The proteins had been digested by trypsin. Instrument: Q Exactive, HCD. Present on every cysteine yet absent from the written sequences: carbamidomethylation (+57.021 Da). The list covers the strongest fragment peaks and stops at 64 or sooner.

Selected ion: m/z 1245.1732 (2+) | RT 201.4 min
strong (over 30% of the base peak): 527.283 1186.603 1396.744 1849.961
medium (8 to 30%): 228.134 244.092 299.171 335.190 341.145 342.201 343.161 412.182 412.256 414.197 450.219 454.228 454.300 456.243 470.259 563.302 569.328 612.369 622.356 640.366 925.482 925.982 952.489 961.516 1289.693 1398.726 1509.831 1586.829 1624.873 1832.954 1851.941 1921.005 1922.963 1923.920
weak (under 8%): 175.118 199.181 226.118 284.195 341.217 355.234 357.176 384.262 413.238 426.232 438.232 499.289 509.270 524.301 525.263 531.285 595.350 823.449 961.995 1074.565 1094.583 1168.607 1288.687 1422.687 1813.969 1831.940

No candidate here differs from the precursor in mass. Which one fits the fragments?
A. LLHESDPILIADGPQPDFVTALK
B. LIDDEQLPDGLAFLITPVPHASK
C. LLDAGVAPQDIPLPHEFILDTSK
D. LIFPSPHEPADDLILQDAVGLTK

Candidate C: LLDAGVAPQDIPLPHEFILDTSK. The matched b and y ions number 0 for A, 3 for B, 19 for C and 0 for D.

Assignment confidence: secure
What each peak is:
a2: 199.181
int PQ: 226.118
int AGV: 228.134
int QD: 244.092
int AGVA: 299.171
y3: 335.190
int PQD: 341.145
b3: 342.201
int DAGV: 343.161
int QDI: 357.176
int APQD: 412.182
b4: 413.238
y4: 450.219
int PQDI: 454.228
b5: 470.259
y5: 563.302
b6: 569.328
a7: 612.369
b7-H2O: 622.356
b7: 640.366
y7: 823.449
y16++: 925.482
y16++ isotope: 925.982
y8: 952.489
y20++: 1074.565
y10-H2O: 1168.607
y10: 1186.603
y12: 1396.744
y13: 1509.831
y14: 1624.873
b17: 1813.969
y16-H2O: 1831.940
y16-NH3: 1832.954
y16: 1849.961
y17: 1921.005